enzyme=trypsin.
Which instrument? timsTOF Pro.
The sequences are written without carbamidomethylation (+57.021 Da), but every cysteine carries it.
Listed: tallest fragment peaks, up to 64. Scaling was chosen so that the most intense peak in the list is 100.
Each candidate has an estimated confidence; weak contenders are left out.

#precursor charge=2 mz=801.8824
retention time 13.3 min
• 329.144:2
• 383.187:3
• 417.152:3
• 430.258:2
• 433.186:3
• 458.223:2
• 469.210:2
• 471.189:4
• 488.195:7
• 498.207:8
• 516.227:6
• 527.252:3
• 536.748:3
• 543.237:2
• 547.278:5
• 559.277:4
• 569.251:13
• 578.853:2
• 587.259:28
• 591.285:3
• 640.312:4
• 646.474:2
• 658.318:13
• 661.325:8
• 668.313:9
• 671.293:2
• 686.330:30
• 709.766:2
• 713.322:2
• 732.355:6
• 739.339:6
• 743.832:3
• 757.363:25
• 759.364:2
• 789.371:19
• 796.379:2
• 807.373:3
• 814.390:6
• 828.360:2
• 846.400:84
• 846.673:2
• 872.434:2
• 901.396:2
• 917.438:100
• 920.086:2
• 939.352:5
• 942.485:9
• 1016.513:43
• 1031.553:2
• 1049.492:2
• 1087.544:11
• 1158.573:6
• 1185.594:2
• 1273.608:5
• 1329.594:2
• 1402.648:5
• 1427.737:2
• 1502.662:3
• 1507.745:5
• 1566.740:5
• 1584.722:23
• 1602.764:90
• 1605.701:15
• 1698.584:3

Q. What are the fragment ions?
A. 547.278 y5; 661.325 y6 +N; 732.355 y7 +A; 789.371 y8 +G; 846.400 y9 +G; 917.438 y10 +A; 1016.513 y11 +V; 1087.544 y12 +A; 1158.573 y13 +A; 1273.608 y14 +D; 1402.648 y15 +E; 516.227 b5; 587.259 b6 +A; 686.330 b7 +V; 757.363 b8 +A; 814.390 b9 +G; 1329.594 b15; 743.832 y16-NH3^2; 498.207 b5-H2O; 569.251 b6-H2O; 668.313 b7-H2O; 796.379 b9-H2O; 1602.764 prec

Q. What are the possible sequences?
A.
1. VTEDAAVAGGANGESVR, 99%

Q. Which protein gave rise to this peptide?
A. Methylthioribose-1-phosphate isomerase (MRI1, A0A9W4URF0), residues 106 to 122.

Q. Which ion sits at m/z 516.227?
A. Peak m/z 516.227 -> b5: the first 5 residues (VTEDA), charge 1+.

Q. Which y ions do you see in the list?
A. y5, y6, y7, y8, y9, y10, y11, y12, y13, y14 and y15.

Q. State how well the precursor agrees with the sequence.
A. Calc. m/z 801.8895, error -8.9 ppm.